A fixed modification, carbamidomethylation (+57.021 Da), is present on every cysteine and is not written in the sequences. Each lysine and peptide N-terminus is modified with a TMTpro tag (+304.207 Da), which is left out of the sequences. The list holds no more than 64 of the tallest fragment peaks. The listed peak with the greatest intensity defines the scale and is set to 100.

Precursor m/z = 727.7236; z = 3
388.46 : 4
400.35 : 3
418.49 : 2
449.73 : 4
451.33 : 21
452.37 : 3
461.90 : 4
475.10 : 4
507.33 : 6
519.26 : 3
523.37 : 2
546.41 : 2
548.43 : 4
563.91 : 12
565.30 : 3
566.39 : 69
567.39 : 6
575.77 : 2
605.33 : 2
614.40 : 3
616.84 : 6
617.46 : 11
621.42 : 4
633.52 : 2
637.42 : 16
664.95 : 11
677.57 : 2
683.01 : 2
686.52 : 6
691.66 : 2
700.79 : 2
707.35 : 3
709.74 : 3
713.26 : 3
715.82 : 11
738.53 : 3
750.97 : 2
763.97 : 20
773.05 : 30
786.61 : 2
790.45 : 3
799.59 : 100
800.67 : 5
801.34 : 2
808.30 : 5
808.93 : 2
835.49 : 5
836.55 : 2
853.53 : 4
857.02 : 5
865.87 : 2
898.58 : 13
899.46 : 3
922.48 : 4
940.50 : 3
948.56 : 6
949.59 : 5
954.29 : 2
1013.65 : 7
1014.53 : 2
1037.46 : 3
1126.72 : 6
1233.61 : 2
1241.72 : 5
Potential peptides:
- FAYIVDLDSDTADK: 0.99
Modifications: only the fixed ones; Calculated mass: 2180.1498 Da; Mass error: -0.4 ppm; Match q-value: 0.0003; Protein: E3 ubiquitin-protein ligase TRIM47 (TRIM47, Q96LD4); Residues: 426-439; Taxon: Homo sapiens; Precursor neutral mass: 2180.149 Da; Stretches of unproven order: F1-A2, I4-V5
Fragment ions:
799.59	b4 or b12-H2O 2+
566.39	y2
773.05	b11 2+
451.33	y1
763.97	b11-H2O 2+
637.42	y3
898.58	b5
563.91	b7 2+
664.95	b9 2+
1013.65	b6
567.39	y2 M+1
1126.72	b7
686.52	b3
1241.72	b8
835.49	y5-H2O
621.42	b8 2+
548.43	y2-H2O
922.48	y6-H2O
853.53	y5
940.50	y6
738.53	y4
899.46	b5 M+1
1014.53	b6 M+1
523.37	b2

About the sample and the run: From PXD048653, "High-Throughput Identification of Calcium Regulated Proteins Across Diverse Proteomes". The biological material was derived from Homo sapiens. HEK293T lysate mixed with EGTA, CaCl2, MgCl2 or both, heated 42-62 °C, soluble fraction collected; reduced, alkylated, SP3 cleanup, LysC/trypsin digestion, TMTpro labelling, fractionation; Orbitrap Eclipse LC-MS/MS. Protease: trypsin. Tandem mass spectra were obtained on Orbitrap Eclipse by means of CID fragmentation. Fragment m/z values are accurate only to about 0.5.